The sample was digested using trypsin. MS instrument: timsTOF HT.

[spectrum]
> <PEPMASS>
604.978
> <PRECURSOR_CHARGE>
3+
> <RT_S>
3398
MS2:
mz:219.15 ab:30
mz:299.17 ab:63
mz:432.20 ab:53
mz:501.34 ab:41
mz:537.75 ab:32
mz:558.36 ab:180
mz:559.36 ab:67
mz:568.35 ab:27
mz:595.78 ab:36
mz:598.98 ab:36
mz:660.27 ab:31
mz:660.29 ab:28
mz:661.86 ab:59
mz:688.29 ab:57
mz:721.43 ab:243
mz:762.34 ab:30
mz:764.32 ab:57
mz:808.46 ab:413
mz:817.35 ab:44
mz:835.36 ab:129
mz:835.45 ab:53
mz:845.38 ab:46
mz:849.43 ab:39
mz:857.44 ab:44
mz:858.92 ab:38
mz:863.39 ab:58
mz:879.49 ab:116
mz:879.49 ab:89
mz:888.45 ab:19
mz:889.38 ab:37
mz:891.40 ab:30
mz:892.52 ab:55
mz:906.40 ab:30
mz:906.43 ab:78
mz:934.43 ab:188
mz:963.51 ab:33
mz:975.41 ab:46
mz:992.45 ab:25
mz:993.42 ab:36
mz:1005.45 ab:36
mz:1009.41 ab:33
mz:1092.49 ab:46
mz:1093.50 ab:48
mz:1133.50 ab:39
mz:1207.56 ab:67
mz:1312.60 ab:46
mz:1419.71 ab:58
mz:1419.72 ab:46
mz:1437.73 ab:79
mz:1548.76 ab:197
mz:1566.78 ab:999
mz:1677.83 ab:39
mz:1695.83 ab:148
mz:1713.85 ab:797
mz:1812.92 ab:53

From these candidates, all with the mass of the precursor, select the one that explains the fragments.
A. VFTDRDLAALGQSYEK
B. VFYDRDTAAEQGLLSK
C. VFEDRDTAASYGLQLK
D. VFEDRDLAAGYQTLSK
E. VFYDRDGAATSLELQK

(C)
For the b and y ions, the match counts are 2 for A, 2 for B, 16 for C, 5 for D and 2 for E.

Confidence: 0.99
Marked peaks: {"y4": 501.34, "y5 +G": 558.36, "y6 +Y": 721.43, "y7 +S": 808.46, "y8 +A": 879.49, "y12++": 661.86, "y13 +D": 1437.73, "y14 +E": 1566.78, "y15 +F": 1713.85, "b6": 762.34, "b7 +T": 863.39, "b7++": 432.20, "b8 +A": 934.43, "b9 +A": 1005.45, "b10 +S": 1092.49, "b12 +YG": 1312.60, "y13-H2O": 1419.72, "y14-H2O": 1548.76, "y15-H2O": 1695.83, "b7-H2O": 845.38, "b10-H2O++": 537.75, "a2": 219.15, "a8": 906.43, "prec-H2O+++": 598.98, "prec": 1812.92, "internal GLQ": 299.17, "b10 iso1": 1093.50}